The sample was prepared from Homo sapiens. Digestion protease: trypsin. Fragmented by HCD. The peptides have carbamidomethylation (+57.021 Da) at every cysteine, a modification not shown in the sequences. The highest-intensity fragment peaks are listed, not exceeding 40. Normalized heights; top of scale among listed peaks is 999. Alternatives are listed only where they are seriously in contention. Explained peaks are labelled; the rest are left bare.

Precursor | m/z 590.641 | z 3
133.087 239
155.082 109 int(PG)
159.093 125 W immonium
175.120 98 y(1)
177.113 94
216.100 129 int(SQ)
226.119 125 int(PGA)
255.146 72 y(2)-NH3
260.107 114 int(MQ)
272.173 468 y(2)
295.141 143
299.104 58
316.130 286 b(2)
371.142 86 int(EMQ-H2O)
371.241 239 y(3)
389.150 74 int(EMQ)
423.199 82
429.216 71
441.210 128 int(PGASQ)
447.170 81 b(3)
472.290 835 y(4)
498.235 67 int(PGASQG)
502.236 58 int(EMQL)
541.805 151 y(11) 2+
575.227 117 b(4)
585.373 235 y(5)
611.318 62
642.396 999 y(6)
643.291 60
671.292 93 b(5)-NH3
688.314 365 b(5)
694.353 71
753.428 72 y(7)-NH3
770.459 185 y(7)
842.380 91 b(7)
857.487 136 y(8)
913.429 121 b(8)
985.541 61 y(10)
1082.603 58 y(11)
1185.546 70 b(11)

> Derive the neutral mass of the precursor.
1768.901 Da, from (m/z − 1.00728) × 3.

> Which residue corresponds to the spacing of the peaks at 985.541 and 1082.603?
Between the peaks lies a gap of 97.062, matching proline (P), for which the residue mass is 97.053.

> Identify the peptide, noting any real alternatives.
WEMQLPGASQGLTVPR, secure

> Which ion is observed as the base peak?
m/z 642.396 = y(6); the last 6 residues (GLTVPR), charge 1+.